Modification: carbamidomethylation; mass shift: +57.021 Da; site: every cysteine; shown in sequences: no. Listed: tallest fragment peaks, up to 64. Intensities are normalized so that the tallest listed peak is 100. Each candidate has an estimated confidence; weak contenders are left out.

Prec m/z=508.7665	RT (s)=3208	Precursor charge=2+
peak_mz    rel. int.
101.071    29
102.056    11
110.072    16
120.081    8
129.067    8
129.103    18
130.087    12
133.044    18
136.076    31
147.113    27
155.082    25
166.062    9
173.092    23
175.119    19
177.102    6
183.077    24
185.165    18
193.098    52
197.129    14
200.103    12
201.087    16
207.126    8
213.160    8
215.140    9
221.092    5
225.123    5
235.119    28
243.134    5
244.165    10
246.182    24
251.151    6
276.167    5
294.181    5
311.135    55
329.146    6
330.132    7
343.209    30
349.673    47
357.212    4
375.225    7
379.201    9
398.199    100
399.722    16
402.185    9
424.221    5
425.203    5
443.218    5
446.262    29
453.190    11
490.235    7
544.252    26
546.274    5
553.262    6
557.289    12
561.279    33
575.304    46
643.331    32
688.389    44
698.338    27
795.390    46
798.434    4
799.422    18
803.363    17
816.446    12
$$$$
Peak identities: [(101.071, "immonium Q"), (102.056, "a1"), (129.103, "y1-H2O"), (130.087, "y1-NH3"), (147.113, "y1"), (173.092, "a2"), (183.077, "b2-H2O"), (201.087, "b2"), (246.182, "y2"), (311.135, "b3-H2O"), (329.146, "b3"), (330.132, "int. EAE"), (357.212, "y3-H2O"), (375.225, "y3"), (399.722, "y7-H2O++"), (424.221, "b4-H2O"), (425.203, "b4-NH3"), (443.218, "int. LEAE"), (446.262, "y4"), (553.262, "b5-H2O"), (557.289, "y5-H2O"), (575.304, "y5"), (688.389, "y6"), (798.434, "y7-H2O"), (799.422, "y7-NH3"), (816.446, "y7")]
Peptide matches:
- EAQLEAEVK (confidence 99%)
Modifications: none
Formula: C43H73N11O17
Monoisotopic mass: 1015.5186 Da
Precursor mass error: -0.1 ppm
Explained intensity: 39%
Backbone bonds with an ion: 7 of 8
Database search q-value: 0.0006
Measured neutral mass: 1015.518 Da
Order taken from the database: E1-A2

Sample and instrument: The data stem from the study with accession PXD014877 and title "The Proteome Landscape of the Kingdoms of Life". Sample conditions: organism: Gallus gallus; fraction: high-pH fraction 7. Protein cleavage by trypsin. Which instrument and fragmentation? Q Exactive and HCD.